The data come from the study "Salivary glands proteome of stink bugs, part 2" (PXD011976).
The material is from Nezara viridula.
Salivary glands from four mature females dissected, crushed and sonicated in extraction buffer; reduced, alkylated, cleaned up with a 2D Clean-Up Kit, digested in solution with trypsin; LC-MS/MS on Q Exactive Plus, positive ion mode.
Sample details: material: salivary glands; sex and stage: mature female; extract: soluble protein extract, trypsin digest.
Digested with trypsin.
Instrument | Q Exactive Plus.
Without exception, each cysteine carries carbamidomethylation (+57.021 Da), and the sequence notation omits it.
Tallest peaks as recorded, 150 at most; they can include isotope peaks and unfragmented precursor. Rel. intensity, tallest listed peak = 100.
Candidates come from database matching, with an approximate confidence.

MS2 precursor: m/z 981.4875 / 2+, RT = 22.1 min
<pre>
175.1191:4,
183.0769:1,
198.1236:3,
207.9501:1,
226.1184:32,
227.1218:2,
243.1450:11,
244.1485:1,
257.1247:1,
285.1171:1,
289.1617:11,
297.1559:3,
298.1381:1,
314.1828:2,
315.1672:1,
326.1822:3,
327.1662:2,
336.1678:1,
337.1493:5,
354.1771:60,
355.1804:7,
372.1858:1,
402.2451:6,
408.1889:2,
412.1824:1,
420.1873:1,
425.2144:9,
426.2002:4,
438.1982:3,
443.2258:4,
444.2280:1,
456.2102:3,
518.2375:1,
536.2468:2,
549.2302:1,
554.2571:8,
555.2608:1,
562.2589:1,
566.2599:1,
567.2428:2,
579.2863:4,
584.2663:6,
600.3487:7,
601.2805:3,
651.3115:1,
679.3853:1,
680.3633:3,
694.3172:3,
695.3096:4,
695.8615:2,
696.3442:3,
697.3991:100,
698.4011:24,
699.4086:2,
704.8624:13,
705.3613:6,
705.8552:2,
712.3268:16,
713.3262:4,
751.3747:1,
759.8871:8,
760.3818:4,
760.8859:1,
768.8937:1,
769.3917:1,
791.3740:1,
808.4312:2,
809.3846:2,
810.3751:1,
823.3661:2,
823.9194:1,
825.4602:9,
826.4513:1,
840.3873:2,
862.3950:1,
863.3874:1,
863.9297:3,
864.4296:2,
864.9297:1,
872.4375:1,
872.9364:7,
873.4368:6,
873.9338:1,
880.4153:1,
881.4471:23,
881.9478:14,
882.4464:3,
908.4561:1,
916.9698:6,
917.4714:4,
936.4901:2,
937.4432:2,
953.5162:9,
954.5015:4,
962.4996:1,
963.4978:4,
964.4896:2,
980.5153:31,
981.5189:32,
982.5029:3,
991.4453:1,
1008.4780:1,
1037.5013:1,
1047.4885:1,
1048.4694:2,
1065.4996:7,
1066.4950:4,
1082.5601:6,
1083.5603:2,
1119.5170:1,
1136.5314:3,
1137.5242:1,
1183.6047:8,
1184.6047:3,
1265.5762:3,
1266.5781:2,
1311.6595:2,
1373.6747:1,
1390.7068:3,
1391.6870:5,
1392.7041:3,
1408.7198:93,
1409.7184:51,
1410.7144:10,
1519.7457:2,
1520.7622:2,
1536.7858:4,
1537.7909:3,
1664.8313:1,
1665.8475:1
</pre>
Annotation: 175.12 (y1), 183.08 (b2-H2O), 198.12 (internal PQ-CO), 226.12 (internal PQ), 227.12 (internal PQ iso1), 257.12 (internal QQ), 289.16 (y2), 297.16 (internal APQ), 298.14 (b3), 327.17 (internal PQT), 354.18 (internal PQQ), 355.18 (internal PQQ iso1), 402.25 (y3), 408.19 (b4-H2O), 425.21 (internal APQQ), 426.20 (b4), 456.21 (internal PQTE), 536.25 (b5-H2O), 554.26 (b5), 555.26 (b5 iso1), 579.29 (internal PQQPQ), 584.27 (internal PQTEQ), 600.35 (y5), 651.31 (b6), 679.39 (y6-H2O), 695.86 (y12-H2O^2+), 696.34 (y12-NH3^2+), 697.40 (y6), 698.40 (y6 iso1), 699.41 (y6 iso2), 704.86 (y12^2+), 705.36 (y12^2+ iso1), 712.33 (internal PQTEQQ), 713.33 (internal PQTEQQ iso1), 759.89 (y13-H2O^2+), 760.38 (y13-H2O^2+ iso1), 760.89 (y13-H2O^2+ iso2), 768.89 (y13^2+), 769.39 (y13^2+ iso1), 808.43 (y7-NH3), 823.92 (y14-H2O^2+), 825.46 (y7), 863.39 (b8-NH3), 872.44 (y15-H2O^2+), 872.94 (y15-NH3^2+), 873.44 (y15-NH3^2+ iso1), 873.93 (y15-NH3^2+ iso2), 880.42 (b8), 881.45 (y15^2+), 881.95 (y15^2+ iso1), 882.45 (y15^2+ iso2), 908.46 (y16-NH3^2+), 916.97 (y16^2+), 917.47 (y16^2+ iso1), 936.49 (y8-NH3), 953.52 (y8), 991.45 (b9-H2O), 1082.56 (y9), 1083.56 (y9 iso1), 1119.52 (b10-H2O), 1183.60 (y10), 1184.60 (y10 iso1), 1265.58 (b11), 1266.58 (b11 iso1), 1311.66 (y11), 1390.71 (y12-H2O), 1391.69 (y12-NH3), 1408.72 (y12), 1409.72 (y12 iso1), 1410.71 (y12 iso2), 1519.75 (y13-NH3), 1520.76 (y13-NH3 iso1), 1536.79 (y13), 1537.79 (y13 iso1), 1664.83 (y14), 1665.85 (y14 iso1)
Rank 1: [Acetyl]-SAPQQPQTEQQPPTLNR
Assignment confidence: firm, 99%
Competing matches: none
Modifications: acetylation on the N-terminus
Chemical formula: C82H132N26O30
Monoisotopic mass: 1960.9603 Da
Matched intensity: 79%
Cleavages seen: 15 of 16
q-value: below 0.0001
Source protein: Staphylococcal nuclease domain-containing protein 1 (NEZAVI_LOCUS5186, A0A9P0EE14)
Order not fixed by the main ion series: P13-T14